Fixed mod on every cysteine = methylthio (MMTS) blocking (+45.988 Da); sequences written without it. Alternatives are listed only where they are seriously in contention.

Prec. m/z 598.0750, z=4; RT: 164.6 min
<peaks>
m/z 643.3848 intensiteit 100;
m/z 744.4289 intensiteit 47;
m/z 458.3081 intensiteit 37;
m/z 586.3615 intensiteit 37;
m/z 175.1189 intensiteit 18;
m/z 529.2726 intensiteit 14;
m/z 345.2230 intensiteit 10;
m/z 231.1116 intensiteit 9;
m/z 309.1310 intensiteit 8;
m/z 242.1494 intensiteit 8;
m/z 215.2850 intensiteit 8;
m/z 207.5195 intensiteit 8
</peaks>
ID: KREDPWNAIIAGFFTGGALAVR, probability 90%
Modifications: none
Elemental formula: C110H169N31O29
Calculated mass: 2388.2702 Da
Precursor mass error: +0.3 ppm
Bond coverage: 7 of 21
Protein's organism: Saccharomyces cerevisiae
Observed mass: 2388.271 Da
Order taken from the database: K1-D4, P5-F14, G17-A18, A20-V21
Peak annotations: 175.1189 is y1 | 345.2230 is y3 | 458.3081 is y4 | 586.3615 is y6 | 643.3848 is y7 | 744.4289 is y8 | 529.2726 is b4 | 242.1494 is IAG internal

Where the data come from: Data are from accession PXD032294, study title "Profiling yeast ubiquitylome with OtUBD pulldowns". The sample analysed here came from Saccharomyces cerevisiae. The sample: material: whole cell lysate, affinity pulldown eluate; medium: YPD; time: mid-exponential phase. Protease used: trypsin. The experiment used Q Exactive as its mass spectrometer.